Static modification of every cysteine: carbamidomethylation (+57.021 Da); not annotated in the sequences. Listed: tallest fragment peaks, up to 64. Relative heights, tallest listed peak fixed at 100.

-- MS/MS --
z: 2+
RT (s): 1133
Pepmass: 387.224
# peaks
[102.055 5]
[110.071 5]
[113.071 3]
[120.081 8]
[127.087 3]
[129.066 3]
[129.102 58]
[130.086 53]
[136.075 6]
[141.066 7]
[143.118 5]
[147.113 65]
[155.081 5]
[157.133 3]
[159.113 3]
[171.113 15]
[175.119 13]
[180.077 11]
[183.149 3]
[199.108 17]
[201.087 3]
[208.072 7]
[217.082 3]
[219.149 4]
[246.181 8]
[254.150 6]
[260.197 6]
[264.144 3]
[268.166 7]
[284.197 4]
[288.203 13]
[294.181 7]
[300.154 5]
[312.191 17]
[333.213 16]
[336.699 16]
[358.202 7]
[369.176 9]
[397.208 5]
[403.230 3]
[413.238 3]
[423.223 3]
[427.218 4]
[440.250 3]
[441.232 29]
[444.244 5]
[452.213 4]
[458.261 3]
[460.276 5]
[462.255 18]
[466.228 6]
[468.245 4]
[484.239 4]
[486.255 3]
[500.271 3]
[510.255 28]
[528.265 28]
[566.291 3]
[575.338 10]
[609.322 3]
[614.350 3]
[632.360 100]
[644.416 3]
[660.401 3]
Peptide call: IPTESVK 75%; or PITESVK 15%
Two adjacent residues could be the other way round.
Observed mass: 772.433 Da
Fragment matches (first sequence):
mz,ion
102.055,imm(E)
129.102,y1-H2O
130.086,y1-NH3
147.113,y1
171.113,int. PT-CO
183.149,a2
199.108,int. PT
217.082,int. ES
246.181,y2
284.197,a3
294.181,b3-H2O
312.191,b3
333.213,y3
413.238,a4
423.223,b4-H2O
441.232,b4
444.244,y4-H2O
462.255,y4
500.271,a5
510.255,b5-H2O
528.265,b5
609.322,b6-H2O

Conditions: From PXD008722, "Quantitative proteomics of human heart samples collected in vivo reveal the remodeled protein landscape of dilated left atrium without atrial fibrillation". The sample was prepared from Homo sapiens. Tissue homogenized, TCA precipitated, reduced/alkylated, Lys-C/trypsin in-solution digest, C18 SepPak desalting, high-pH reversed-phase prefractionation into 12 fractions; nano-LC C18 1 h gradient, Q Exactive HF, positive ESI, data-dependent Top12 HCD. Sample details: material: right atrium biopsy; clinical group: mitral valve regurgitation; fraction: 5. The enzyme used for digestion was trypsin. Fragmentation | HCD.